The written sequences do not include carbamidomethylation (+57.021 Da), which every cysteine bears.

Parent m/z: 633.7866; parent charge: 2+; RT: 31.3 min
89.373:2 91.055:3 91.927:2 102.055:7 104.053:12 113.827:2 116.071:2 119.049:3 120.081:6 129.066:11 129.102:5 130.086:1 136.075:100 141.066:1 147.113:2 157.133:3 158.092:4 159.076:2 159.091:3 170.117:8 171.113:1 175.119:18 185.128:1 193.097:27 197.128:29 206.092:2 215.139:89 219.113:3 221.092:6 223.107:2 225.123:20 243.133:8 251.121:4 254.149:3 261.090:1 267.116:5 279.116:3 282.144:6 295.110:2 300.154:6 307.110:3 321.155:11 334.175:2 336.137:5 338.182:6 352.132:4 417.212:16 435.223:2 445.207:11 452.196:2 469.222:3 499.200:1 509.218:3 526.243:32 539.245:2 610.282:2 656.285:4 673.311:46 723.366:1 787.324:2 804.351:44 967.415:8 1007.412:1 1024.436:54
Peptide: EIGYMFGMYR
Confidence in the match: 99%
Other possibilities: nothing close
Mods: none | Formula: C58H83N13O15S2 | Calculated monoisotopic mass: 1265.5573 Da | Mass error: +1.1 ppm | Share of listed intensity explained: 83% | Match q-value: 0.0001 | Protein: Glutamate dehydrogenase (Cthe_0374, A3DCD3) | Residues: 172-181 | Residues whose order the peaks leave open: E1-I2
Fragment ions: 136.075 = Y immonium, 215.139 = a2, 1024.436 = y8, 673.311 = y5, 804.351 = y6, 526.243 = y4, 193.097 = GY-28 internal, 225.123 = b2-18, 175.119 = y1, 104.053 = M immonium, 445.207 = b4-18, 321.155 = y2-17, 243.133 = b2, 967.415 = y7, 102.055 = a1, 282.144 = b3-18, 300.154 = b3, 338.182 = y2, 120.081 = F immonium, 221.092 = GY internal, 336.137 = MFG internal, 267.116 = YM-28 internal, 352.132 = GYM internal, 158.092 = y1-17, 251.121 = MF-28 internal, 656.285 = y5-17, 509.218 = y4-17, 279.116 = MF internal, 469.222 = y3, 452.196 = y3-17, 787.324 = y6-17, 334.175 = IGY internal, 295.110 = YM internal, 1007.412 = y8-17, 499.200 = GYMF internal, 171.113 = IG internal

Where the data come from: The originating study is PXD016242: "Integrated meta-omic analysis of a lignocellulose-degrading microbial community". Sample conditions: organism: SEM1b microbial consortium (Ruminiclostridium thermocellum, Coprothermobacter proteolyticus, Methanothermobacter thermautotrophicus and others); material: cells from culture; medium: spruce cellulose medium; time: 18 h. Protease used: trypsin. The peptide ions were fragmented by HCD; the mass spectrometer was Q Exactive.